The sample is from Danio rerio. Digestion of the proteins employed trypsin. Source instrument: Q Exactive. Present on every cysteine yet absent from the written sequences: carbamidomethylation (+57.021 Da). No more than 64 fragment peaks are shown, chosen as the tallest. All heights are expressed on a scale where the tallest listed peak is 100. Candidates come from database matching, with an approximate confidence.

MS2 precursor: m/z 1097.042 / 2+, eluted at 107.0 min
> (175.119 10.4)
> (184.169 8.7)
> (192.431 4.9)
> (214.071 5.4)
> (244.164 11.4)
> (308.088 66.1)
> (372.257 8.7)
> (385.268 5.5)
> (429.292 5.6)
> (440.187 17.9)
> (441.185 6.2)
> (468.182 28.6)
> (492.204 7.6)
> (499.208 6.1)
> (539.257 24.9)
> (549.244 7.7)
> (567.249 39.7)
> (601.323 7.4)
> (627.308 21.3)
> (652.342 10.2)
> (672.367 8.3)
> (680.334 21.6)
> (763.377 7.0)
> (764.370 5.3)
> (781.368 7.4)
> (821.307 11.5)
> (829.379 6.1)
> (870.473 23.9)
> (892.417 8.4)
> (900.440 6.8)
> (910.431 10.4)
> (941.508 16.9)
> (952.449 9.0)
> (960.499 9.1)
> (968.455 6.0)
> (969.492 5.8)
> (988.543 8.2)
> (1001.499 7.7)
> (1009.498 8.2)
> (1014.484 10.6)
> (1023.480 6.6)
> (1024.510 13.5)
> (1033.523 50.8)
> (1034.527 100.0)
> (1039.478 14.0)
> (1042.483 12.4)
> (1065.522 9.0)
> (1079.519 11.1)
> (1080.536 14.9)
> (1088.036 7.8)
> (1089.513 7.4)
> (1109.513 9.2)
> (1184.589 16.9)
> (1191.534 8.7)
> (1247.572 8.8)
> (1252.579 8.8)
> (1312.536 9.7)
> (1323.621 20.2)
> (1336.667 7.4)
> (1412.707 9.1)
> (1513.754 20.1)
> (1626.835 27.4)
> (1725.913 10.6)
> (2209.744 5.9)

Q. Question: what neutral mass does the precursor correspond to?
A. 2192.069 Da. Working: subtract the proton mass 1.00728 from the m/z, then multiply by 2.

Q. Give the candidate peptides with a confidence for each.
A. ASDGHVLTEVNEAPTANDKPK [high, 99%]

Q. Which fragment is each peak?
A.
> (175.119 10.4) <?>
> (184.169 8.7) <?>
> (192.431 4.9) <?>
> (214.071 5.4) <?>
> (244.164 11.4) <y2>
> (308.088 66.1) <?>
> (372.257 8.7) <y3>
> (385.268 5.5) <?>
> (429.292 5.6) <?>
> (440.187 17.9) <a5>
> (441.185 6.2) <?>
> (468.182 28.6) <b5>
> (492.204 7.6) <?>
> (499.208 6.1) <?>
> (539.257 24.9) <a6>
> (549.244 7.7) <b6-H2O>
> (567.249 39.7) <b6>
> (601.323 7.4) <y5>
> (627.308 21.3) <internal PTANDK>
> (652.342 10.2) <a7>
> (672.367 8.3) <y6>
> (680.334 21.6) <b7>
> (763.377 7.0) <b8-H2O>
> (764.370 5.3) <?>
> (781.368 7.4) <?>
> (821.307 11.5) <?>
> (829.379 6.1) <?>
> (870.473 23.9) <y8>
> (892.417 8.4) <b9-H2O>
> (900.440 6.8) <?>
> (910.431 10.4) <b9>
> (941.508 16.9) <y9>
> (952.449 9.0) <?>
> (960.499 9.1) <y18²⁺>
> (968.455 6.0) <?>
> (969.492 5.8) <?>
> (988.543 8.2) <?>
> (1001.499 7.7) <?>
> (1009.498 8.2) <b10>
> (1014.484 10.6) <?>
> (1023.480 6.6) <?>
> (1024.510 13.5) <?>
> (1033.523 50.8) <?>
> (1034.527 100.0) <?>
> (1039.478 14.0) <?>
> (1042.483 12.4) <?>
> (1065.522 9.0) <?>
> (1079.519 11.1) <?>
> (1080.536 14.9) <?>
> (1088.036 7.8) <p-H2O²⁺>
> (1089.513 7.4) <?>
> (1109.513 9.2) <?>
> (1184.589 16.9) <y11>
> (1191.534 8.7) <?>
> (1247.572 8.8) <?>
> (1252.579 8.8) <b12>
> (1312.536 9.7) <?>
> (1323.621 20.2) <b13>
> (1336.667 7.4) <?>
> (1412.707 9.1) <y13>
> (1513.754 20.1) <y14>
> (1626.835 27.4) <y15>
> (1725.913 10.6) <y16>
> (2209.744 5.9) <?>

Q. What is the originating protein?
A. Transporter (slc6a1b, Q5U3E5), residues 8 to 28.

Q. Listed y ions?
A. y2, y3, y5, y6, y8, y9, y11, y13, y14, y15, y16 and y18.

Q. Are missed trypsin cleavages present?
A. No, none.